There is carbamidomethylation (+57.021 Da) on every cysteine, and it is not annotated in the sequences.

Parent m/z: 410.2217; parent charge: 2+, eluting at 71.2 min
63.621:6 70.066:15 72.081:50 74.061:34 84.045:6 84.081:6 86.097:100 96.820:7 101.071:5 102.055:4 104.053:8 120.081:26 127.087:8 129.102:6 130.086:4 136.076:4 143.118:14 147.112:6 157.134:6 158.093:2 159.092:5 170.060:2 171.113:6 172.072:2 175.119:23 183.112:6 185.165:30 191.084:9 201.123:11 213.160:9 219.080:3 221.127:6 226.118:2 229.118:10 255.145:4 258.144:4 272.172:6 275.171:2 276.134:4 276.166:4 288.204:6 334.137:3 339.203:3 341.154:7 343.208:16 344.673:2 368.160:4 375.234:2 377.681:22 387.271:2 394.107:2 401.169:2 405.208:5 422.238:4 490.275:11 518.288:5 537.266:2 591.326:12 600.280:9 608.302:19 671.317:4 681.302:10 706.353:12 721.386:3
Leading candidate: LDTFAPR - 0.99
Calculated mass: 818.4287 Da | Precursor mass error: +0.2 ppm | Matched intensity: 45% | Cleavages seen: 6 of 6 | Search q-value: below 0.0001 | Precursor neutral mass: 818.429 Da
Peak annotations:
| m/z | ion |
|---|---|
| 70.066 | Imm-P |
| 74.061 | Imm-T |
| 86.097 | Imm-L/I |
| 120.081 | Imm-F |
| 158.093 | y1-NH3 |
| 175.119 | y1 |
| 201.123 | a2 |
| 229.118 | b2 |
| 255.145 | y2-NH3 |
| 272.172 | y2 |
| 343.208 | y3 |
| 344.673 | y6-H2O²⁺ |
| 490.275 | y4 |
| 591.326 | y5 |
| 706.353 | y6 |

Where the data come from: Recorded for this sample: organism: Synechococcus; treatment: cyanophage infection. Peptides were generated by digestion with trypsin. Fragmentation: HCD; instrument: Q Exactive.